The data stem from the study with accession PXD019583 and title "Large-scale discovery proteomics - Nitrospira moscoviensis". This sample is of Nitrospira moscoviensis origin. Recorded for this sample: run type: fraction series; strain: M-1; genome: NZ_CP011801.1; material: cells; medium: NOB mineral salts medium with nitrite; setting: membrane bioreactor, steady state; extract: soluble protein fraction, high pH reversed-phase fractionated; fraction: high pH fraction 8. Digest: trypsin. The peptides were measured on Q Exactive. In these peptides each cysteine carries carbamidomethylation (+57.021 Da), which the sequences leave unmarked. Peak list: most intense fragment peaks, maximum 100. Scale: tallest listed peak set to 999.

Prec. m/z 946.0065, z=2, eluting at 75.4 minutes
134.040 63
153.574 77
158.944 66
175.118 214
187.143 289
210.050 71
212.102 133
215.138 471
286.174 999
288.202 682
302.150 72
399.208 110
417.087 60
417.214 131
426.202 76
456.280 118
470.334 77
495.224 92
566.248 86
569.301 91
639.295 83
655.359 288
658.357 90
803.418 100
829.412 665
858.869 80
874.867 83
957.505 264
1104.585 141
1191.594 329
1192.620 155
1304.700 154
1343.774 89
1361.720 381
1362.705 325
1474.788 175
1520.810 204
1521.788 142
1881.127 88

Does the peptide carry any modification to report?
No.

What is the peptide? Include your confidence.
{"TLAMLGLSFKPNTNDLR": "very strong, 99%"}

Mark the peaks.
- 175.12: y1
- 187.14: a2
- 212.10: PN internal
- 215.14: b2
- 286.17: b3
- 288.20: y2
- 302.15: MLG internal
- 399.21: b4-H2O
- 417.21: b4
- 569.30: b6-H2O
- 803.42: y14^2
- 829.41: y7
- 957.51: y8
- 1104.59: y9
- 1191.59: y10
- 1304.70: y11
- 1361.72: y12
- 1474.79: y13

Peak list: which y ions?
y1, y2, y7, y8, y9, y10, y11, y12, y13 and y14.

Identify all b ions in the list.
b2, b3 and b4.

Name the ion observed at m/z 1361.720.
The peak at m/z 1361.720 is y12: the last 12 residues (GLSFKPNTNDLR), charge 1+.

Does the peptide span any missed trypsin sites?
Zero missed sites.